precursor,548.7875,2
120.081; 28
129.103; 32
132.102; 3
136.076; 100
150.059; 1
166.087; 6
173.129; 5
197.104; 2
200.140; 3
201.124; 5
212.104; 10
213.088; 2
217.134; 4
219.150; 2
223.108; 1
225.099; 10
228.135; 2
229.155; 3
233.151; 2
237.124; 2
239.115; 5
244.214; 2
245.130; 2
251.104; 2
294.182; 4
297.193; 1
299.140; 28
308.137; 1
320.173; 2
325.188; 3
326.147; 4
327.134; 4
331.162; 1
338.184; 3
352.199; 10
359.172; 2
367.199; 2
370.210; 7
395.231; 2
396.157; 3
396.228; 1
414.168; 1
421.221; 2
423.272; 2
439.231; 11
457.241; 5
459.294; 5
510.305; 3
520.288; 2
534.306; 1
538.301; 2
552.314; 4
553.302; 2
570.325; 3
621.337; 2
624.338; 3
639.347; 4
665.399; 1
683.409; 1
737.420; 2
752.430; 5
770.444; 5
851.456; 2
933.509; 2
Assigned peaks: y1 132.102, y2 233.151, y3 370.210, y4 457.241, y5 570.325, y6 683.409, y7 770.444, y8 933.509, b2 327.134, b3 414.168, y3-H2O 352.199, y4-H2O 439.231, y5-H2O 552.314, y6-H2O 665.399, y7-H2O 752.430, b3-H2O 396.157, a2 299.140, SI-CO internal 173.129, SH-CO internal 197.104, SI internal 201.124, YS-CO internal 223.108, SH internal 225.099, HT internal 239.115, YS internal 251.104, SHT-H2O internal 308.137, ISH-H2O internal 320.173, SHT internal 326.147, ISH internal 338.184, immonium Y 136.076
Suggested sequence: YYSIISHTL
Conf.: high
Precursor error: +0.4 ppm
Protein: Proto-oncogene tyrosine-protein kinase ROS (ROS1, P08922)
Protein positions: 1301-1309
Order not shown by the fragments: none
Probably co-isolated: FPNIASATKF, 2+, precursor 548.30. Ions: y1 166.087, b2 245.130, y2 294.182, b3 359.172, y3 395.231, y5 553.302, y6 624.338, y7 737.420

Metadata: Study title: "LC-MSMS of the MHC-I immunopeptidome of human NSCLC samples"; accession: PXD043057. Sample: Homo sapiens. Conditions of this sample: material: lung tumor tissue; clinical group: non-small cell lung carcinoma; extract: MHC class I immunoprecipitation (W6/32), eluted peptides. Data were acquired on peptides that had not been treated with a protease. Instrument: orbitrap.